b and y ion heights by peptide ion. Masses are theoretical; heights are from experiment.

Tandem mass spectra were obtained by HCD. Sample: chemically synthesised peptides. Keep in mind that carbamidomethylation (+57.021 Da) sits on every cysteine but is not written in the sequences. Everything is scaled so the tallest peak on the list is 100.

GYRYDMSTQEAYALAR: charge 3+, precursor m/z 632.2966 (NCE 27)
175.119; 30 [y1+]
246.156; 14 [y2+]
359.240; 21 [y3+]
377.193; 7 [b3+]
393.666; 5 [b6++]
430.277; 56 [y4+]
551.735; 6 [b9++]
593.341; 99 [y5+]
616.256; 18 [b10++]
651.775; 8 [b11++]
655.283; 23 [b5+]
664.378; 100 [y6+]
786.324; 27 [b6+]
793.420; 74 [y7+]
825.367; 9 [b14++]
837.899; 5 [y14++]
873.356; 42 [b7+]
921.479; 31 [y8+]
974.404; 31 [b8+]
1102.462; 16 [b9+]
1231.505; 6 [b10+]
1302.542; 7 [b11+]

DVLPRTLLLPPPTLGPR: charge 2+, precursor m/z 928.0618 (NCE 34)
175.119; 9 [y1+]
215.103; 6 [b2+]
272.172; 3 [y2+]
328.187; 1 [b3+]
329.193; 2 [y3+]
417.745; 1 [y8++]
442.277; 2 [y4+]
454.782; 1 [b8++]
559.850; 2 [b10++]
581.341; 4 [b5+]
640.378; 1 [y6+]
682.388; 1 [b6+]
707.427; 1 [b13++]
737.430; 2 [y7+]
764.472; 18 [y14++]
795.472; 1 [b7+]
821.014; 5 [y15++]
834.483; 39 [y8+]
870.548; 100 [y16++]
908.556; 5 [b8+]
947.567; 8 [y9+]
1021.640; 19 [b9+]
1060.651; 5 [y10+]
1118.693; 2 [b10+]
1173.735; 3 [y11+]
1274.783; 4 [y12+]

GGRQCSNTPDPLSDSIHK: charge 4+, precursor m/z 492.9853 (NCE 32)
115.050; 3 [b2+]
147.113; 39 [y1+]
242.648; 9 [y4++]
271.151; 6 [b3+]
280.124; 5 [b5++]
284.172; 37 [y2+]
343.677; 8 [y6++]
370.193; 11 [y10+++]
380.661; 6 [b7++]
399.210; 10 [b4+]
400.219; 7 [y7++]
431.185; 25 [b8++]
448.745; 61 [y8++]
484.288; 19 [y4+]
506.259; 16 [y9++]
537.225; 6 [b10++]
554.785; 41 [y10++]
559.241; 19 [b5+]
599.315; 23 [y5+]
605.309; 16 [y11++]
646.273; 14 [b6+]
686.347; 100 [y6+]
760.315; 25 [b7+]
799.431; 17 [y7+]
861.363; 14 [b8+]
896.484; 48 [y8+]
1011.511; 13 [y9+]
1108.563; 5 [y10+]

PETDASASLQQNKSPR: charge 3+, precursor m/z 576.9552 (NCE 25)
175.119; 1 [y1+]
227.103; 31 [b2+]
272.172; 2 [y2+]
328.150; 5 [b3+]
359.204; 5 [y3+]
429.233; 2 [y7++]
443.177; 4 [b4+]
485.775; 3 [y8++]
487.299; 1 [y4+]
514.214; 3 [b5+]
529.291; 4 [y9++]
564.810; 5 [y10++]
601.246; 2 [b6+]
601.342; 3 [y5+]
608.326; 11 [y11++]
643.844; 14 [y12++]
701.358; 15 [y13++]
729.400; 4 [y6+]
751.882; 100 [y14++]
759.316; 2 [b8+]
816.403; 28 [y15++]
857.459; 3 [y7+]
1057.575; 1 [y9+]

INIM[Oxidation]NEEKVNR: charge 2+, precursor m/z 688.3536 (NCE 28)
175.119; 13 [y1+]
228.134; 79 [b2+]
289.162; 23 [y2+]
341.218; 18 [b3+]
388.230; 23 [y3+]
488.254; 11 [b4+]
516.325; 23 [y4+]
518.248; 24 [y8++]
574.790; 100 [y9++]
631.812; 75 [y10++]
645.368; 25 [y5+]
731.339; 3 [b6+]
774.410; 16 [y6+]
860.382; 3 [b7+]
888.453; 46 [y7+]
1035.489; 39 [y8+]
1087.545; 5 [b9+]
1148.573; 20 [y9+]

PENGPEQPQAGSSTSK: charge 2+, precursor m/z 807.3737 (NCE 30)
147.113; 5 [y1+]
227.103; 21 [b2+]
234.145; 9 [y2+]
335.193; 5 [y3+]
341.146; 19 [b3+]
398.167; 15 [b4+]
422.225; 6 [y4+]
495.220; 2 [b5+]
509.257; 3 [y5+]
566.278; 18 [y6+]
608.794; 7 [y12++]
624.262; 7 [b6+]
637.305; 21 [y13++]
637.315; 21 [y7+]
694.326; 10 [y14++]
752.321; 18 [b7+]
758.847; 3 [y15++]
765.374; 3 [y8+]
862.427; 100 [y9+]
977.432; 3 [b9+]
990.485; 10 [y10+]
1048.469; 3 [b10+]
1119.528; 4 [y11+]
1216.580; 19 [y12+]
1273.602; 18 [y13+]
1387.645; 12 [y14+]

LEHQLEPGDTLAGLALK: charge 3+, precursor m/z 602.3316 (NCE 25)
147.113; 4 [y1+]
243.134; 1 [b2+]
260.197; 3 [y2+]
286.692; 1 [y6++]
311.171; 1 [b5++]
331.234; 4 [y3+]
343.234; 5 [y7++]
375.693; 13 [b6++]
380.193; 3 [b3+]
393.758; 3 [y8++]
424.219; 7 [b7++]
444.318; 2 [y4+]
452.730; 5 [b8++]
501.340; 31 [y5+]
508.251; 10 [b4+]
510.243; 10 [b9++]
528.308; 100 [y11++]
560.767; 33 [b10++]
572.377; 74 [y6+]
592.830; 1 [y12++]
617.309; 11 [b11++]
621.336; 13 [b5+]
652.828; 8 [b12++]
681.338; 2 [b13++]
685.461; 25 [y7+]
737.880; 1 [b14++]
750.378; 71 [b6+]
773.399; 2 [b15++]
781.930; 1 [y15++]
786.508; 15 [y8+]
829.941; 1 [b16++]
901.535; 8 [y9+]
904.452; 3 [b8+]
958.557; 8 [y10+]
1019.479; 7 [b9+]
1055.609; 16 [y11+]
1120.527; 11 [b10+]
1233.611; 1 [b11+]

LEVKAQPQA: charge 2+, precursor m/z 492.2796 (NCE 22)
218.114; 5 [y2+]
243.134; 100 [b2+]
315.166; 77 [y3+]
335.200; 2 [b6++]
342.202; 11 [b3+]
371.216; 1 [y7++]
383.727; 11 [b7++]
435.738; 2 [y8++]
443.225; 3 [y4+]
447.756; 91 [b8++]
470.297; 3 [b4+]
514.262; 2 [y5+]
541.334; 7 [b5+]
642.357; 14 [y6+]
669.393; 64 [b6+]
741.425; 54 [y7+]
766.446; 6 [b7+]
870.468; 8 [y8+]
894.504; 1 [b8+]

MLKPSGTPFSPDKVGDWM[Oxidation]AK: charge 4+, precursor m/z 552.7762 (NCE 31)
147.113; 11 [y1+]
218.150; 6 [y2+]
245.132; 35 [b2+]
358.194; 6 [b7++]
365.185; 5 [y3+]
373.227; 3 [b3+]
388.190; 9 [y10+++]
406.720; 7 [b8++]
411.694; 3 [y7++]
417.201; 4 [y11+++]
475.742; 14 [y8++]
480.255; 3 [b9++]
498.575; 75 [y13+++]
533.255; 7 [y9++]
551.264; 24 [y15+++]
551.265; 24 [y4+]
553.280; 28 [b16+++]
557.312; 1 [b5+]
581.782; 73 [y10++]
612.626; 6 [y17+++]
614.333; 13 [b6+]
625.298; 100 [y11++]
655.324; 11 [y18+++]
666.292; 6 [y5+]
693.858; 1 [b13++]
698.832; 50 [y12++]
715.381; 64 [b7+]
723.313; 46 [y6+]
747.358; 55 [y13++]
822.381; 19 [y7+]
826.393; 2 [y15++]
829.416; 1 [b16++]
869.909; 2 [y16++]
918.435; 12 [y17++]
950.476; 7 [y8+]
1046.534; 1 [b10+]
1065.503; 4 [y9+]
1162.556; 8 [y10+]
1249.588; 2 [y11+]

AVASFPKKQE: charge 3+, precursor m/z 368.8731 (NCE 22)
148.060; 1 [y1+]
171.113; 17 [b2+]
242.150; 1 [b3+]
266.658; 1 [y4++]
276.119; 1 [y2+]
315.184; 6 [y5++]
329.182; 1 [b4+]
388.719; 11 [y6++]
404.214; 2 [y3+]
432.235; 10 [y7++]
467.753; 100 [y8++]
517.287; 12 [y9++]
532.309; 1 [y4+]
629.362; 10 [y5+]
776.430; 1 [y6+]
863.462; 1 [y7+]
934.499; 1 [y8+]